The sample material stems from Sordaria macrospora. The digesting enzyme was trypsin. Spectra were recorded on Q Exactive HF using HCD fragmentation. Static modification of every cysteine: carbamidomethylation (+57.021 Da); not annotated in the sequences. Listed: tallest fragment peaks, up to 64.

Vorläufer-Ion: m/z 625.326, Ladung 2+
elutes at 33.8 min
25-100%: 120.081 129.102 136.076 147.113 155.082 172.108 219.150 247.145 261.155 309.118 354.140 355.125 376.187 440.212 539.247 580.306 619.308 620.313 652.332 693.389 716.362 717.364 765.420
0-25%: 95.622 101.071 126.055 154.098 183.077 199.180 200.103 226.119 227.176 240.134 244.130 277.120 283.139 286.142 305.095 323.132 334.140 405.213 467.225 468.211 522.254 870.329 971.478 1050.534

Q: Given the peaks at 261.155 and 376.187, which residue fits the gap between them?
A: The residue mass of aspartate (D) is 115.027, which matches the gap of 115.032.

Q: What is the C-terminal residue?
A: K = lysine.

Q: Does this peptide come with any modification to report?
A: No modifications to list.

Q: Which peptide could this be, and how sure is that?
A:
1) QAGDILLYDNK (confidence 99%)

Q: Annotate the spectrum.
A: a1 101.071, y1-H2O 129.102, imm. Y 136.076, y1 147.113, a2 172.108, b2-NH3 183.077, internal IL-CO 199.180, b2 200.103, internal IL 227.176, y2-NH3 244.130, y2 261.155, internal GDI 286.142, b4-H2O 354.140, b4-NH3 355.125, y3 376.187, b5-H2O 467.225, b5-NH3 468.211, y4 539.247, b6-H2O 580.306, y5 652.332, b7-H2O 693.389, y6 765.420, b9-H2O 971.478, y9 1050.534

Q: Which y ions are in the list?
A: y1, y2, y3, y4, y5, y6 and y9.

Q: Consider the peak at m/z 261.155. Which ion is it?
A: m/z 261.155 is identified as y2, representing the last 2 residues (NK), charge 1+.

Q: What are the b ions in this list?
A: b2.

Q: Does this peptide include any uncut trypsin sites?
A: No missed sites.